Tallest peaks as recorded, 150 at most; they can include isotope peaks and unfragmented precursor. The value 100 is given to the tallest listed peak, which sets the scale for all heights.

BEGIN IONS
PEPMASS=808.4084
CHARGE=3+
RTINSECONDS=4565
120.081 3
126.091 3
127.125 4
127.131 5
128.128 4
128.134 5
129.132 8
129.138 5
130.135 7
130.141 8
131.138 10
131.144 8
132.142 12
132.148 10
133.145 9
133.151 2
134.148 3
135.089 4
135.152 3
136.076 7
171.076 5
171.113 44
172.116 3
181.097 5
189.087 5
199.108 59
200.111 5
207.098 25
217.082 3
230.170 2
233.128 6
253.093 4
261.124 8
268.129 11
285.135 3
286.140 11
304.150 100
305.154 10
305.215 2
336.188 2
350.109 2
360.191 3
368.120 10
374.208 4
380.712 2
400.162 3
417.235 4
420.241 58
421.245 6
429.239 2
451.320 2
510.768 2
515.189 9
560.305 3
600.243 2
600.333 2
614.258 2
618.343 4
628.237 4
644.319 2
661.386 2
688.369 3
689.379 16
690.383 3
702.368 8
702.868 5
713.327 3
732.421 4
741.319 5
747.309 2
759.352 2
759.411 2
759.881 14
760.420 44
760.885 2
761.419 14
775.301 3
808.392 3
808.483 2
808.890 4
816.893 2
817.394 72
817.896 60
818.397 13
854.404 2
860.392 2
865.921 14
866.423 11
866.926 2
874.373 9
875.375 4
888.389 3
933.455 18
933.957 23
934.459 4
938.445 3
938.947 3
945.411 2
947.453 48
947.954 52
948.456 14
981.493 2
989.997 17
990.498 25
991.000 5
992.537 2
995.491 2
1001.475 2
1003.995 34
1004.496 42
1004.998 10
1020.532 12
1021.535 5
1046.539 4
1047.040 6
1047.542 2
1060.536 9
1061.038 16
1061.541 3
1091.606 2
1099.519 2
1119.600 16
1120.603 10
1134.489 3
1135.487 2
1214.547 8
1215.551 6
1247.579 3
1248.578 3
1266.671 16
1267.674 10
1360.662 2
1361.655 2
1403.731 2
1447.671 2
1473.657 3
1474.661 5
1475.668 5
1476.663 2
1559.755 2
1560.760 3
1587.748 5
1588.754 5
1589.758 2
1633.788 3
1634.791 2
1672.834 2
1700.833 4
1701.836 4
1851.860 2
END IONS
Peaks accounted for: 120.081: imm(F); 127.125: tag reporter; 127.131: tag reporter; 128.128: tag reporter; 128.134: tag reporter; 129.132: tag reporter; 129.138: tag reporter; 130.135: tag reporter; 130.141: tag reporter; 131.138: tag reporter; 131.144: tag reporter; 132.142: tag reporter; 132.148: tag reporter; 133.145: tag reporter; 133.151: tag reporter; 134.148: tag reporter; 135.152: tag reporter; 136.076: imm(Y); 171.113: internal PT-CO; 172.116: internal PT-CO+i; 181.097: internal PT-H2O; 189.087: y2-H2O; 199.108: internal PT; 200.111: internal PT+i; 207.098: y2; 233.128: internal PY-CO; 253.093: internal HD; 261.124: internal PY; 285.135: internal FH; 286.140: y3-H2O; 304.150: y3; 305.154: y3+i; 305.215: tag ion; 360.191: internal PYV; 368.120: internal HDD; 374.208: internal PYL; 400.162: internal FHD; 417.235: y4; 420.241: b1; 421.245: b1+i; 515.189: internal FHDD; 600.333: b3-H2O; 618.343: b3; 644.319: internal PYVFH; 661.386: a4; 689.379: b4; 690.383: b4+i; 702.368: b10(2+); 702.868: b10(2+)+i; 732.421: a5; 759.881: b11(2+); 760.420: b5; 761.419: b5+i; 817.394: b12(2+); 817.896: b12(2+)+i; 818.397: b12(2+)+2i; 865.921: b13(2+); 866.423: b13(2+)+i; 866.926: b13(2+)+2i; 938.445: b14-H2O(2+); 938.947: b14-H2O(2+)+i; 947.453: b14(2+); 947.954: b14(2+)+i; 948.456: b14(2+)+2i; 992.537: a7; 1003.995: b15(2+); 1004.496: b15(2+)+i; 1004.998: b15(2+)+2i; 1020.532: b7; 1021.535: b7+i; 1060.536: b16(2+); 1061.038: b16(2+)+i; 1061.541: b16(2+)+2i; 1091.606: a8; 1119.600: b8; 1120.603: b8+i; 1266.671: b9; 1267.674: b9+i; 1403.731: b10; 1633.788: b12; 1634.791: b12+i
Peptide call: [+304.2071]-DPTAAPYVFHDDPYLIPTS (firm, 99%)
Modified residues: a TMTpro tag on the N-terminus
Elemental formula: C107[13C]7H164N22[15N]2O34
Precursor error: +0.7 ppm
Bonds covered: 15 of 18
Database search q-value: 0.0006
Source protein: Small ribosomal subunit protein mS39 (Ptcd3, Q14C51)
Precursor neutral mass: 2422.203 Da
Order not shown by the fragments: P2-T3, P6-Y7, T18-S19

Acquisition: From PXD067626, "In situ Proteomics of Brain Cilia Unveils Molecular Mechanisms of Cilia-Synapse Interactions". The sample was taken from Mus musculus. Recorded for this sample: extract: streptavidin-enriched biotinylated proteins; fraction: fraction 4. Proteolysis: trypsin. Fragmentation: HCD.